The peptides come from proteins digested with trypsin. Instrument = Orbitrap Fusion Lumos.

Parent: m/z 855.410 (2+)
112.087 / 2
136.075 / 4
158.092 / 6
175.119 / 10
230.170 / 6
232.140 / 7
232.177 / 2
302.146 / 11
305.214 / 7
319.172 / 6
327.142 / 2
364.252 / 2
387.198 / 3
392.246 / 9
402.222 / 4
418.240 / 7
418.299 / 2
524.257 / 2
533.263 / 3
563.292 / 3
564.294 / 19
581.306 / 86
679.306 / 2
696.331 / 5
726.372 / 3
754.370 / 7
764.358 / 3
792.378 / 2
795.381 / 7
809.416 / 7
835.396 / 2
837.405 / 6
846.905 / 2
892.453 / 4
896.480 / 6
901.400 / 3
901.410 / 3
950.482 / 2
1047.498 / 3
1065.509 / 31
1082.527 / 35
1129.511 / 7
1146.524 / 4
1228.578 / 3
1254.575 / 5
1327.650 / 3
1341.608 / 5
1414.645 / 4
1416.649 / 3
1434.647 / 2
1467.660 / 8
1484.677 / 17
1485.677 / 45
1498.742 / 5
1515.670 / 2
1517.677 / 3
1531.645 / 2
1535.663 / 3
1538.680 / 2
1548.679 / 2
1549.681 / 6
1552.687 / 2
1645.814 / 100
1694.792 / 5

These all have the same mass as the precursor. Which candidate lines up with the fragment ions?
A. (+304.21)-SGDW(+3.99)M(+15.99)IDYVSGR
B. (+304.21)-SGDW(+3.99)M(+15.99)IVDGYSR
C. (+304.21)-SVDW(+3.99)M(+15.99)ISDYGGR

A = (+304.21)-SGDW(+3.99)M(+15.99)IDYVSGR. Compare the matched b and y ions: 13 for A, 9 for B and 3 for C.

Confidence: fairly high, 90%
Matched peaks: y(1) 175.12 | y(2) 232.14 | y(3) 319.17 | y(4) 418.24 | y(5) 581.31 | y(6) 696.33 | y(7) 809.42 | y(9) 1146.52 | b(1) 392.25 | b(3) 564.29 | b(4) 754.37 | b(5) 901.40 | b(7) 1129.51 | y(1)-NH3 158.09 | y(3)-NH3 302.15 | y(5)-H2O 563.29 | y(6)-NH3 679.31 | y(8)-CH4SO 892.45 | y(9)-CH4SO 1082.53 | y(11)-CH4SO 1254.58 | b(5)-CH4SO 837.41 | b(8)-CH4SO 1228.58 | b(9)-CH4SO 1327.65 | b(11)-H2O 1517.68 | a(1) 364.25 | a(4) 726.37 | imm(R-NH3) 112.09 | imm(Y) 136.08 | whole tag 305.21